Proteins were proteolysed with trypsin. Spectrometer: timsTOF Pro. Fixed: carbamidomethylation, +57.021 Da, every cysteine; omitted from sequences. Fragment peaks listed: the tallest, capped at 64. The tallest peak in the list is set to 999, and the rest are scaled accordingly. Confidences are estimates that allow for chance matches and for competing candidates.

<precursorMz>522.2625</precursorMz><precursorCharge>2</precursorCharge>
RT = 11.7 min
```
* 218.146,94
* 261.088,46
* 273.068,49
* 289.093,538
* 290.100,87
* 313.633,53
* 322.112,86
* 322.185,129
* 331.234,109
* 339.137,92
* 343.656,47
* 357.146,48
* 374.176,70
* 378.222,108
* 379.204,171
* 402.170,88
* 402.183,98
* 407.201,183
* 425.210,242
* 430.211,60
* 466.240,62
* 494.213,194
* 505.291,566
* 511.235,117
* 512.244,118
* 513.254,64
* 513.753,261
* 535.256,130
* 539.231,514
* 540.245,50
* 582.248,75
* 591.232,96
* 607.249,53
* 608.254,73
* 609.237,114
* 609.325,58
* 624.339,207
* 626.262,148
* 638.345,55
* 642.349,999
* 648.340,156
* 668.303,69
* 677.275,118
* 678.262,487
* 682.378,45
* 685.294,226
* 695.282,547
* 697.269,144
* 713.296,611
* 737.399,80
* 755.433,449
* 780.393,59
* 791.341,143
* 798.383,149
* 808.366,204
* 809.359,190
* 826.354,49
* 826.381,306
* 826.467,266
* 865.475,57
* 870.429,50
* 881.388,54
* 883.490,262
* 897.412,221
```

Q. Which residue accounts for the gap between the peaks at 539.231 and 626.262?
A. Spacing 87.031 -> serine (S), residue mass 87.032.

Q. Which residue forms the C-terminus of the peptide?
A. Lysine, written K.

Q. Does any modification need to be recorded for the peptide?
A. No, none to report.

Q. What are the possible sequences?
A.
1. CGAIHSSIAK (confidence 99%)

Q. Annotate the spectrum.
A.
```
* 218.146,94 y2
* 261.088,46 n/a
* 273.068,49 n/a
* 289.093,538 b3
* 290.100,87 n/a
* 313.633,53 b6(2+)
* 322.112,86 n/a
* 322.185,129 AIH internal
* 331.234,109 y3
* 339.137,92 n/a
* 343.656,47 n/a
* 357.146,48 b7(2+)
* 374.176,70 n/a
* 378.222,108 y7(2+)
* 379.204,171 GAIH internal
* 402.170,88 b4
* 402.183,98 n/a
* 407.201,183 n/a
* 425.210,242 IHSS internal
* 430.211,60 n/a
* 466.240,62 n/a
* 494.213,194 n/a
* 505.291,566 y5
* 511.235,117 a5
* 512.244,118 n/a
* 513.254,64 parent-H2O(2+)
* 513.753,261 parent-NH3(2+)
* 535.256,130 n/a
* 539.231,514 b5
* 540.245,50 n/a
* 582.248,75 n/a
* 591.232,96 n/a
* 607.249,53 n/a
* 608.254,73 b6-H2O
* 609.237,114 n/a
* 609.325,58 n/a
* 624.339,207 y6-H2O
* 626.262,148 b6
* 638.345,55 n/a
* 642.349,999 y6
* 648.340,156 n/a
* 668.303,69 n/a
* 677.275,118 n/a
* 678.262,487 n/a
* 682.378,45 n/a
* 685.294,226 n/a
* 695.282,547 b7-H2O
* 697.269,144 n/a
* 713.296,611 b7
* 737.399,80 n/a
* 755.433,449 y7
* 780.393,59 n/a
* 791.341,143 n/a
* 798.383,149 a8
* 808.366,204 b8-H2O
* 809.359,190 n/a
* 826.354,49 n/a
* 826.381,306 b8
* 826.467,266 y8
* 865.475,57 y9-H2O
* 870.429,50 n/a
* 881.388,54 n/a
* 883.490,262 y9
* 897.412,221 b9
```

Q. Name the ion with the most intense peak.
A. The peak at m/z 642.349 comes from y6, that is, the last 6 residues (HSSIAK), charge 1+.

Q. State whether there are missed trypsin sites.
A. Missed cleavages: none.